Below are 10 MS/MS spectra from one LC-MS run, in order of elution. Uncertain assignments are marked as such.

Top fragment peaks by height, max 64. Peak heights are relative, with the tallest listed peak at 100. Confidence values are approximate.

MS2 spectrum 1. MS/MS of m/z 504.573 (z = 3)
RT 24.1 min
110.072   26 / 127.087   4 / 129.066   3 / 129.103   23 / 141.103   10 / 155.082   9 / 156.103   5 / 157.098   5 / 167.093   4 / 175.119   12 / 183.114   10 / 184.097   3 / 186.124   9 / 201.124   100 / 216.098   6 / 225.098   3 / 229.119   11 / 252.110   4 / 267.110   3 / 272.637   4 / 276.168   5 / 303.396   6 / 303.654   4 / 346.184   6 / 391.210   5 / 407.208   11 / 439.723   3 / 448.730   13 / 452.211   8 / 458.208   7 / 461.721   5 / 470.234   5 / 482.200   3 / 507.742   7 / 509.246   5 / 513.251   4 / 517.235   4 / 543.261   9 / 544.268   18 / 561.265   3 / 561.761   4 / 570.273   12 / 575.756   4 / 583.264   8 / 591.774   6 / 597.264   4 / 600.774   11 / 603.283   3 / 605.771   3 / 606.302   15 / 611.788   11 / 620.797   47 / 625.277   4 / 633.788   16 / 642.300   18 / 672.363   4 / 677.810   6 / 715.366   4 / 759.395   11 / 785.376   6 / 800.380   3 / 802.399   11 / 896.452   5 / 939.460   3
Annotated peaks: y1 at 175.119, y2 at 276.168, y3 at 407.208, y4 at 544.268, y4++ at 272.637, y5 at 715.366, y6 at 802.399, y7 at 939.460, y7++ at 470.234, y9++ at 591.774, y10++ at 642.300, b2 at 229.119, y6-NH3 at 785.376, y7-NH3++ at 461.721, y9-NH3++ at 583.264, y10-NH3++ at 633.788, a2 at 201.124, internal TN at 216.098, internal HS at 225.098, internal EH at 267.110, internal TNEH at 482.200, immonium H at 110.072
Likeliest peptide: DLTNEHSK[+43.0058]HMTR, long shot or [+43.0058]-DLTNEHSKHMTR, long shot

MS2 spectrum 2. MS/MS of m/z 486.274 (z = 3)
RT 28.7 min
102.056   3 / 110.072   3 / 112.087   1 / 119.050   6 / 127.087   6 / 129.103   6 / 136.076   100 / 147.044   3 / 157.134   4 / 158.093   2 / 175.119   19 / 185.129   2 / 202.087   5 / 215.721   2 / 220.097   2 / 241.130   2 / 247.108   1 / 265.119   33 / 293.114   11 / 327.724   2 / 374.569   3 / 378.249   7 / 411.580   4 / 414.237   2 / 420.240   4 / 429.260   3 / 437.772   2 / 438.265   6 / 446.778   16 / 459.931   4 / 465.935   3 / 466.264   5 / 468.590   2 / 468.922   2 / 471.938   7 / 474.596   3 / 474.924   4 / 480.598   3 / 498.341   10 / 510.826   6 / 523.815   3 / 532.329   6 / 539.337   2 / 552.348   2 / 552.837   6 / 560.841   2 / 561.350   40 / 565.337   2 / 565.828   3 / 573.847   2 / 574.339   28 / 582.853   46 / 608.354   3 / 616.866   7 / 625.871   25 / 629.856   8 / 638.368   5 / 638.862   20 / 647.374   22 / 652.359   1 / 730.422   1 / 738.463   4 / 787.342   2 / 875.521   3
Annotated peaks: y1 at 175.119, y4 at 498.341, y5++ at 327.724, y6++ at 378.249, y7++ at 446.778, y8++ at 532.329, y9++ at 582.853, y10++ at 647.374, b2 at 293.114, y1-NH3 at 158.093, y6-NH3 at 738.463, y7-NH3 at 875.521, y7-H2O++ at 437.772, y7-NH3++ at 438.265, y8-NH3++ at 523.815, y9-H2O++ at 573.847, y9-NH3++ at 574.339, y10-H2O++ at 638.368, y10-NH3++ at 638.862, a2 at 265.119, parent-NH3+++ at 480.598, immonium E at 102.056, immonium H at 110.072, immonium R-NH3 at 112.087, immonium Y at 136.076
Likeliest peptide: YETK[+43.0058]HTRPLIR, very likely
Chemical formula: C64H105N21O18
Matched intensity: 65%
Bonds covered: 8 of 10
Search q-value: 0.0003

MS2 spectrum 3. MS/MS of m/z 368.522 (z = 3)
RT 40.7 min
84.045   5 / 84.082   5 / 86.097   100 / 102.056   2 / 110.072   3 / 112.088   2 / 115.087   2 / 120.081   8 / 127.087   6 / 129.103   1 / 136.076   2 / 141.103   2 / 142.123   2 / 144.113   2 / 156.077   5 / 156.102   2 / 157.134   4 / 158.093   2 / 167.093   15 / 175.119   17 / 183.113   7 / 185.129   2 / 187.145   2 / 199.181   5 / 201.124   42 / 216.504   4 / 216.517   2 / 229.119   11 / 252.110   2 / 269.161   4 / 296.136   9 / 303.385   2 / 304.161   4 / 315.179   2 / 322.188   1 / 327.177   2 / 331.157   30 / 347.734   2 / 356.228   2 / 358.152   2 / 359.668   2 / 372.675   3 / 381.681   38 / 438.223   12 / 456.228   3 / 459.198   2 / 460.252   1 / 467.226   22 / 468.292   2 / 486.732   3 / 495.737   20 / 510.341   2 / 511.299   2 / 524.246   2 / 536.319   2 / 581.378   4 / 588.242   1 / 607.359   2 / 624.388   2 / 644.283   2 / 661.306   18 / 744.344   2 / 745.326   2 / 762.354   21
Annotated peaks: y1 at 175.119, y2 at 304.161, y3 at 467.226, y4 at 661.306, y4++ at 331.157, y5 at 762.354, y5++ at 381.681, y6++ at 438.223, y7++ at 495.737, b2 at 229.119, y1-NH3 at 158.093, y4-NH3 at 644.283, y5-H2O at 744.344, y5-NH3 at 745.326, y5-H2O++ at 372.675, y7-H2O++ at 486.732, a2 at 201.124, internal TH[+57.0215] at 296.136, internal H[+57.0215]Y at 358.152, internal TH[+57.0215]Y at 459.198, internal DITH[+57.0215] at 524.246, internal TH[+57.0215]YE at 588.242, immonium E-H2O at 84.045, immonium L/I at 86.097, immonium E at 102.056, immonium H at 110.072, immonium R-NH3 at 112.088, immonium Y at 136.076
Likeliest peptide: LDITH[+57.0215]YER, likely

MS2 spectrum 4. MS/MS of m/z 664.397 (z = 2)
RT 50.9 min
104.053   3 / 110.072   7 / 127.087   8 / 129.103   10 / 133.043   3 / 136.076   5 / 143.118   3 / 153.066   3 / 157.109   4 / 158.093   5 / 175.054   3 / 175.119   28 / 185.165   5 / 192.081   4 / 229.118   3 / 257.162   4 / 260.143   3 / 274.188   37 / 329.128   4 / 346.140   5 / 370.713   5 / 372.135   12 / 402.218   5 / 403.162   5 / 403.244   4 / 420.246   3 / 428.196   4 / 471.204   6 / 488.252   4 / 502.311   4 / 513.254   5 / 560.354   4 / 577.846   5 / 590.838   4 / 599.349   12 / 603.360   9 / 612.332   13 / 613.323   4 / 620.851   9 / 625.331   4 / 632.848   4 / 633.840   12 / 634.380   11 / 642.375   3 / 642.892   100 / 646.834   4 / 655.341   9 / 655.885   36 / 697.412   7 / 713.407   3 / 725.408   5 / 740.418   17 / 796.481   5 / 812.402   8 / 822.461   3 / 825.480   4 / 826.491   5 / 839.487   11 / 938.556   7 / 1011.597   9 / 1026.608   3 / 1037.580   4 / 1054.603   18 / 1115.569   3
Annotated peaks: y1 at 175.119, y2 at 274.188, b5 at 642.375, b6 at 713.407, b7 at 826.491, b9 at 1054.603, y1-H2O at 157.109, y1-NH3 at 158.093, y2-NH3 at 257.162, b9-NH3 at 1037.580, a9 at 1026.608, parent-NH3++ at 655.885
Likeliest peptide: RSK[+43.0058]INAIVEVR, very likely
Chemical formula: C56H102N20O17
Matched intensity: 27%
Bonds covered: 5 of 10
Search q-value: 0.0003

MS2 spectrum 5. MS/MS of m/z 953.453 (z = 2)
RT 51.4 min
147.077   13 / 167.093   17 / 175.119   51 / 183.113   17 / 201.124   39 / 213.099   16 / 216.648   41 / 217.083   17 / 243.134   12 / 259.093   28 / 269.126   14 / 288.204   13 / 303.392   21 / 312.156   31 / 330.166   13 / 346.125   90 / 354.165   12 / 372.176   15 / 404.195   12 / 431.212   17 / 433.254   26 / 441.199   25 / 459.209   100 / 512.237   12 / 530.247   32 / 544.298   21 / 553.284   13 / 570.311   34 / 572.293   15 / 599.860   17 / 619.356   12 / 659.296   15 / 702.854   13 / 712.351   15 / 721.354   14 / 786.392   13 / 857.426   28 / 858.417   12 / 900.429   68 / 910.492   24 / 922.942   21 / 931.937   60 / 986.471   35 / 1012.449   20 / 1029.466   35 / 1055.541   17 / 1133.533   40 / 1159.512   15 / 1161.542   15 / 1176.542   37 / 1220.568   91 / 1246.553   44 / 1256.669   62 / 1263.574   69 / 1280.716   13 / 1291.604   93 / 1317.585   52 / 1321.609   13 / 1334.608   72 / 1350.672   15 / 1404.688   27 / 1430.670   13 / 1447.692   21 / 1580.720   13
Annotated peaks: y1 at 175.119, y3 at 433.254, y4 at 570.311, y6 at 786.392, y7 at 900.429, y8 at 1029.466, y9 at 1176.542, y10 at 1263.574, y11 at 1334.608, y12 at 1447.692, b2 at 201.124, b3 at 330.166, b4 at 459.209, b5 at 572.293, y4-NH3 at 553.284, y8-NH3 at 1012.449, y9-NH3 at 1159.512, y10-NH3 at 1246.553, y11-NH3 at 1317.585, y11-NH3++ at 659.296, y12-NH3 at 1430.670, b2-H2O at 183.113, b3-H2O at 312.156, b4-H2O at 441.199, b7-H2O at 712.351, a4 at 431.212, a5 at 544.298, internal SE at 217.083, internal EI at 243.134, internal EE at 259.093, internal SEE at 346.125, internal EEI-H2O at 354.165, internal EEI at 372.176
Likeliest peptide: ISEEIASFENSEHSK[+43.0058]R, very likely
Chemical formula: C79H124N24O31
Matched intensity: 56%
Bonds covered: 12 of 15
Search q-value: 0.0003

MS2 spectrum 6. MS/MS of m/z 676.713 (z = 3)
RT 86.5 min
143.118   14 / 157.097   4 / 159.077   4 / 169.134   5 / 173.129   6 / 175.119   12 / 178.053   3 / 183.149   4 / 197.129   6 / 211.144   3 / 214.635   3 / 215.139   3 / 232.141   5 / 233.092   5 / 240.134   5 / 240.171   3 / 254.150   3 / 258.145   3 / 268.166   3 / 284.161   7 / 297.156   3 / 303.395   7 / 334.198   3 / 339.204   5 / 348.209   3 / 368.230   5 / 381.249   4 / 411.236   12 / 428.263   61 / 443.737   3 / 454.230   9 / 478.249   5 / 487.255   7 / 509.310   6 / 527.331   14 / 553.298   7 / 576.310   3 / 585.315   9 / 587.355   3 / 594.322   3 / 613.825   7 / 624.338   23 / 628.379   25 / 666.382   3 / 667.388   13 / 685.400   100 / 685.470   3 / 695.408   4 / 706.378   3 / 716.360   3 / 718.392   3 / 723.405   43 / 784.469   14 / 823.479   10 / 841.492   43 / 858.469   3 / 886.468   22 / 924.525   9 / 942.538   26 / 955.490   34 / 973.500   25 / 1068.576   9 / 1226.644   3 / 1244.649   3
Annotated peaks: y1 at 175.119, y2 at 232.141, y4 at 428.263, y4++ at 214.635, y5 at 527.331, y6 at 628.379, y7 at 685.400, y8 at 784.469, y9 at 841.492, y10 at 942.538, b2 at 268.166, b3 at 381.249, b4 at 509.310, b5 at 624.338, b6 at 723.405, b7 at 886.468, b8 at 973.500, b11 at 1244.649, y4-NH3 at 411.236, y7-H2O at 667.388, y7-H2O++ at 334.198, y9-H2O at 823.479, y10-H2O at 924.525, b6-NH3 at 706.378, b8-H2O at 955.490, b9-H2O at 1068.576, b11-H2O at 1226.644, a1 at 143.118, a2 at 240.171, a6 at 695.408, a7 at 858.469, internal GV at 157.097, internal TG at 159.077, internal VP-CO at 169.134, internal PI-CO at 183.149, internal VP at 197.129, internal PI at 211.144, internal IT at 215.139, internal TGV-H2O at 240.134, internal PVG at 254.150, internal TGV at 258.145, internal PIQ at 339.204, internal PIQD at 454.230, internal PIQDV at 553.298, internal PIQDVY at 716.360
Likeliest peptide: [+57.0215]-LPIQDVYSITGVGTVPVGR, likely

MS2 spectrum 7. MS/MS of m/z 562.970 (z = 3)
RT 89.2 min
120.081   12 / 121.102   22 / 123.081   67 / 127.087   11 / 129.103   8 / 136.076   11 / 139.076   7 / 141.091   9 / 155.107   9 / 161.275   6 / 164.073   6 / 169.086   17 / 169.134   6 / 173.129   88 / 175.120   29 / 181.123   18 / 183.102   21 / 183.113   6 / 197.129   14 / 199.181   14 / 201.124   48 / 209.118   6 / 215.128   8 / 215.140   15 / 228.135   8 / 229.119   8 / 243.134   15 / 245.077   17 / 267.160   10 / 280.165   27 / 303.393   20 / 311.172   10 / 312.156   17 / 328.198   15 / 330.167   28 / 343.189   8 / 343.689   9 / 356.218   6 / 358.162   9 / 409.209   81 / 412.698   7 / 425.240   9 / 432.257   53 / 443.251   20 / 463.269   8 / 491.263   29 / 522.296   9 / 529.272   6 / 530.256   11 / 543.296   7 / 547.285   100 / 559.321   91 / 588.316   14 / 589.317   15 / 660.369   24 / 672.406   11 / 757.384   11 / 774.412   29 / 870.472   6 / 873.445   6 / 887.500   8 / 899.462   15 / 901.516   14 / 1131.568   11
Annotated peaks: y1 at 175.120, y4 at 432.257, y5 at 547.285, y6 at 660.369, y7 at 774.412, y8 at 887.500, y10 at 1131.568, b2 at 201.124, b3 at 330.167, b4 at 443.251, y5-H2O at 529.272, y5-NH3 at 530.256, y7-NH3 at 757.384, y8-NH3 at 870.472, b2-H2O at 183.113, b3-H2O at 312.156, b4-H2O at 425.240, a2 at 173.129, internal LEL at 356.218, internal IDE at 358.162
Likeliest peptide: SLELIDELNIN[+0.9840]GTVR, near certain
Chemical formula: C72H123N19O27
Matched intensity: 41%
Bonds covered: 10 of 14
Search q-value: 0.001

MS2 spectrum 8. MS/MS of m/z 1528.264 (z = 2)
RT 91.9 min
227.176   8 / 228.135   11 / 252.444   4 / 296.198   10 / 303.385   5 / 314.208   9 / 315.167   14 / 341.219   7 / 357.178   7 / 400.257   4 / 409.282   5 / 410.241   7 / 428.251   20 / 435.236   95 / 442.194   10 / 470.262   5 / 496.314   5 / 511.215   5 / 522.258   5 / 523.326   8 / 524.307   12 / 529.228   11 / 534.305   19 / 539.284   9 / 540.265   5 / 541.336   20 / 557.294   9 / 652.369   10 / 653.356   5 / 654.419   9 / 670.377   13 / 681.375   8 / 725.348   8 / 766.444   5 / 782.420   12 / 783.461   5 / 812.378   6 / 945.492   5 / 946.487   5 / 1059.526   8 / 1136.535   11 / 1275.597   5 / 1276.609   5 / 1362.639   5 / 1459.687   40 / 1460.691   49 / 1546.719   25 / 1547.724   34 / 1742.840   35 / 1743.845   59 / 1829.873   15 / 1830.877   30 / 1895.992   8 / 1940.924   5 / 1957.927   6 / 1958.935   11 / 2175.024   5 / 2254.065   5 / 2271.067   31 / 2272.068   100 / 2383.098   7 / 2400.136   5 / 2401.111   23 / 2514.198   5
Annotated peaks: y3 at 435.236, y4 at 534.305, y5 at 681.375, y6 at 782.420, y7 at 945.492, y8 at 1059.526, y10 at 1275.597, y11 at 1362.639, y12 at 1459.687, y13 at 1546.719, y15 at 1742.840, y16 at 1829.873, y17 at 1958.935, y20 at 2272.068, y20++ at 1136.535, y21 at 2401.111, y22 at 2514.198, b2 at 227.176, b3 at 314.208, b5 at 541.336, b6 at 654.419, b7 at 783.461, y17-H2O at 1940.924, y21-H2O at 2383.098, b3-H2O at 296.198, b4-H2O at 409.282, b5-H2O at 523.326, b5-NH3 at 524.307, b7-NH3 at 766.444, internal LN at 228.135, internal SLN at 315.167, internal LNI at 341.219, internal NIE at 357.178, internal ISLN at 428.251, internal LNIE at 470.262, y10 isotope at 1276.609, y12 isotope at 1460.691, y13 isotope at 1547.724, y15 isotope at 1743.845, y16 isotope at 1830.877
Likeliest peptide: IISLNIEPSEQ[+0.9840]SPVSPSSENYTFVPYR as its M+1 isotope, likely or IISLNIEPSEQSPVSPSSENYTFVPYR as its M+2 isotope, long shot

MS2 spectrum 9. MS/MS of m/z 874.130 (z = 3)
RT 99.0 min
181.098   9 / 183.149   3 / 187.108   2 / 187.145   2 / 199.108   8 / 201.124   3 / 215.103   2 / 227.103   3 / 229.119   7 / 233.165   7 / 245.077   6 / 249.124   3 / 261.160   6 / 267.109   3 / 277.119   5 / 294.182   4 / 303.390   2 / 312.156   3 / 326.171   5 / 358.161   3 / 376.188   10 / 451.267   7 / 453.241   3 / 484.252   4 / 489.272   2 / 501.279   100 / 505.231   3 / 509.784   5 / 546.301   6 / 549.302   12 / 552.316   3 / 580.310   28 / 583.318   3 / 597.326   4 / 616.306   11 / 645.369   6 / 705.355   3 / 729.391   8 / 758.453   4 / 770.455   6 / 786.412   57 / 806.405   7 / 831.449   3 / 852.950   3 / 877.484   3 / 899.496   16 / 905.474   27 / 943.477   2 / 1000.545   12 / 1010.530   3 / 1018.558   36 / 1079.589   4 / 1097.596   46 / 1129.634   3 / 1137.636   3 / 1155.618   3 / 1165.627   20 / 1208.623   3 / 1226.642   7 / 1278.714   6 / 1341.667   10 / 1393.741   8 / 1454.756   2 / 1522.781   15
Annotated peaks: y4 at 501.279, y5 at 616.306, y6 at 729.391, y7 at 786.412, y8 at 899.496, y9 at 1000.545, y10 at 1097.596, y10++ at 549.302, y11 at 1226.642, y12 at 1341.667, y13 at 1454.756, b2 at 201.124, b4 at 451.267, b5 at 580.310, b7 at 806.405, b8 at 905.474, b8++ at 453.241, b9 at 1018.558, b9++ at 509.784, b10 at 1165.627, b10++ at 583.318, b11 at 1278.714, b12 at 1393.741, b13 at 1522.781, y4-NH3 at 484.252, y10-H2O at 1079.589, y11-H2O at 1208.623, a5 at 552.316, a8 at 877.484, a10 at 1137.636, internal PT-H2O at 181.098, internal PT at 199.108, internal EP at 227.103, internal EV at 229.119, internal LF-CO at 233.165, internal DE at 245.077, internal LF at 261.160, internal HE at 267.109, internal PEV at 326.171, internal LDE at 358.161, internal FLD at 376.188, internal EVLF at 489.272, internal FLDE at 505.231, internal PTIGLD at 597.326
Likeliest peptide: SLIHEPEVLFLDEPTIGLDPQTR as its M+1 isotope, near certain
Chemical formula: C118H187N29O38
Matched intensity: 89%
Bonds covered: 16 of 22
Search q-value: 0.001

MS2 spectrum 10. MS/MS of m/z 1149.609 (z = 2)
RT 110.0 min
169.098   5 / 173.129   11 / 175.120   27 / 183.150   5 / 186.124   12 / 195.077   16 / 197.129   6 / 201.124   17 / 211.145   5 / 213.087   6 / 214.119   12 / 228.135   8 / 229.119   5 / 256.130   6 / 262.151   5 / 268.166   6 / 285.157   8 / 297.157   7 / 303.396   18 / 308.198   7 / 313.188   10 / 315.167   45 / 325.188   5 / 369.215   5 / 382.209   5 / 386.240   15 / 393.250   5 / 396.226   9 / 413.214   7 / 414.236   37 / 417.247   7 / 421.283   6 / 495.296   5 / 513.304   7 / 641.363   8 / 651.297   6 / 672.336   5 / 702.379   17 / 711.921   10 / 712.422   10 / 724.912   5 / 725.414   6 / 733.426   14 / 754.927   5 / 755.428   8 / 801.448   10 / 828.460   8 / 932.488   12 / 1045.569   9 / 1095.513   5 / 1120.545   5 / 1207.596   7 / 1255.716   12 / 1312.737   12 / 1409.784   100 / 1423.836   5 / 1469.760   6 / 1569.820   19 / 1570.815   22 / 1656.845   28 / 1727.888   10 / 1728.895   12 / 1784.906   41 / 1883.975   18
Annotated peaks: y1 at 175.120, y3 at 417.247, y6 at 702.379, y7 at 801.448, y8 at 932.488, y9 at 1045.569, y11 at 1255.716, y12 at 1312.737, y13 at 1409.784, y14 at 1569.820, y15 at 1656.845, y16 at 1727.888, y17 at 1784.906, y18 at 1883.975, b2 at 201.124, b3 at 315.167, b4 at 414.236, b5 at 513.304, b7 at 641.363, b3-H2O at 297.157, b4-H2O at 396.226, b5-H2O at 495.296, a2 at 173.129, a4 at 386.240, internal PI-CO at 183.150, internal NV-CO at 186.124, internal PI at 211.145, internal NV at 214.119, internal IN at 228.135, internal EV at 229.119, internal GPI at 268.166, internal NVV at 313.188, y14 isotope at 1570.815, y16 isotope at 1728.895
Likeliest peptide: SINVVGASC[+57.0215]PGPILMVGEVLER as its M+1 isotope, near certain
Chemical formula: C99H169N27O31S2
Matched intensity: 73%
Bonds covered: 16 of 21
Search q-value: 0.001

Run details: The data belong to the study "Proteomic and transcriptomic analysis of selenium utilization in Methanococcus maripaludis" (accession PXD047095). The sample was prepared from Methanococcus maripaludis. Recorded for this sample: strain: JJ (DSM 2067); genome: CP026606; material: cells; medium: McSe medium. Protein cleavage by trypsin. MS instrument: Q Exactive | fragmentation: HCD.